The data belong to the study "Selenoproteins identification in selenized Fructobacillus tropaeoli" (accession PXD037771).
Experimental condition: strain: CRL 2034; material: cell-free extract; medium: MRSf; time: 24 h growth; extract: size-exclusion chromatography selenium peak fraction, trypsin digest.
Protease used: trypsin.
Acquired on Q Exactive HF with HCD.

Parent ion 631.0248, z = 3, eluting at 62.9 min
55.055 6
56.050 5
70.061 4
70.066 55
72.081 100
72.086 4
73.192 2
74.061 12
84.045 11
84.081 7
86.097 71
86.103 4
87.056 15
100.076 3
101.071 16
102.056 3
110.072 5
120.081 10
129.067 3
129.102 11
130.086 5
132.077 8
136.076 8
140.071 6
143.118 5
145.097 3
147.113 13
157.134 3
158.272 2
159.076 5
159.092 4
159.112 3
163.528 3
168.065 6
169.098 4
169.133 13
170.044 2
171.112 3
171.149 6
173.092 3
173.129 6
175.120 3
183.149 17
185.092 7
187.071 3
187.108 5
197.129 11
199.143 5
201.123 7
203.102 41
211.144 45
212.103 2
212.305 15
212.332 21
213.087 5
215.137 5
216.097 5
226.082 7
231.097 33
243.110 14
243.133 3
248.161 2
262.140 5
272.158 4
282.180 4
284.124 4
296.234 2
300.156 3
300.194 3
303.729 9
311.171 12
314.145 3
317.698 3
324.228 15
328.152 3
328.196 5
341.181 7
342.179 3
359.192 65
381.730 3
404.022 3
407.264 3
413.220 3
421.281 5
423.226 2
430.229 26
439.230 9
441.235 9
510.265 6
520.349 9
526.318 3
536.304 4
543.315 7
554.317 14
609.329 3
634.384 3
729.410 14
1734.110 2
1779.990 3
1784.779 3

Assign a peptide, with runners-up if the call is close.
TEPLLPVNQAVVSIAPDK (prob. 0.99)

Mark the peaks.
147.113 (y1), 74.061 (y1²⁺), 262.140 (y2), 359.192 (y3), 430.229 (y4), 543.315 (y5), 272.158 (y5²⁺), 729.410 (y7), 231.097 (b2), 328.152 (b3), 441.235 (b4), 554.317 (b5), 129.102 (y1-H2O), 130.086 (y1-NH3), 341.181 (y3-H2O), 213.087 (b2-H2O), 423.226 (b4-H2O), 536.304 (b5-H2O), 203.102 (a2), 300.156 (a3), 143.118 (int(AV-CO)), 159.112 (int(VS-CO)), 169.098 (int(AP)), 169.133 (int(PV-CO)), 171.112 (int(AV)), 171.149 (int(VV-CO)), 173.129 (int(SI-CO)), 183.149 (int(PL-CO)), 187.108 (int(VS)), 197.129 (int(PV)), 199.143 (int(VV)), 201.123 (int(SI)), 211.144 (int(PL)), 243.110 (int(NQ)), 282.180 (int(IAP)), 284.124 (int(APD)), 300.194 (int(VSI)), 311.171 (int(PVN)), 314.145 (int(NQA)), 324.228 (int(PLL)), 342.179 (int(VNQ)), 421.281 (int(PLLP)), 439.230 (int(PVNQ)), 510.265 (int(PVNQA)), 520.349 (int(PLLPV)), 70.066 (P immonium), 72.081 (V immonium), 84.045 (E-H2O immonium), 84.081 (K-NH3 immonium), 86.097 (L/I immonium), 87.056 (N immonium), 101.071 (Q immonium), 102.056 (E immonium)